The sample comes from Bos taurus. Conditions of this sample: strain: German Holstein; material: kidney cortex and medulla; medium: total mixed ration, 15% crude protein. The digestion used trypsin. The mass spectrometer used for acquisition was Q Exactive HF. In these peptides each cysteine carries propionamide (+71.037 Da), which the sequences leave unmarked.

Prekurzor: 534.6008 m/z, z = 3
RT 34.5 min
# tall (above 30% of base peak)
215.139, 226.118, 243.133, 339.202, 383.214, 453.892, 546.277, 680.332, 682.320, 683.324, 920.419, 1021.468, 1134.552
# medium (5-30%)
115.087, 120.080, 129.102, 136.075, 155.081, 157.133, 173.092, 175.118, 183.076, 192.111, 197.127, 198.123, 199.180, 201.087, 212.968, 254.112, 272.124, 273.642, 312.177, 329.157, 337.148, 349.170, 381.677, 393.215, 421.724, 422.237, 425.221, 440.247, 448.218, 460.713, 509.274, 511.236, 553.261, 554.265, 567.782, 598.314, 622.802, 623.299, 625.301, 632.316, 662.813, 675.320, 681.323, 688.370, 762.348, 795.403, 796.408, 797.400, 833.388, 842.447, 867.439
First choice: LEPQLTSASEYAHR (99%)
Monoisotopic mass: 1600.7845 Da
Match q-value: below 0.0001
Source protein: Perilipin (PLIN3, Q3SX32)
Residues: 85-98
Species: Bos taurus
Observed mass: 1600.781 Da
Peak identities: 226.118 int(PQ), 215.139 a2, 546.277 y4, 453.892 y12+++, 243.133 b2, 1021.468 y9, 1134.552 y10, 680.332 y12++, 383.214 y3, 920.419 y8, 339.202 int(PQL), 762.348 y6, 136.075 imm(Y), 175.118 y1, 198.123 int(PQ-CO), 675.320 y5, 833.388 y7, 312.177 y2, 273.642 y4++, 567.782 y10++, 623.299 y11-NH3++, 381.677 y6++, 440.247 int(PQLT), 511.236 y9++, 622.802 y11-H2O++, 460.713 y8++, 598.314 int(PQLTSA), 329.157 y5-H2O++, 192.111 y3++
Likely co-fragmented peptide: EAALGAGFSDK (2+, m/z 533.26): 201.087 b2, 272.124 b3, 349.170 y3, 553.261 y5, 681.323 y7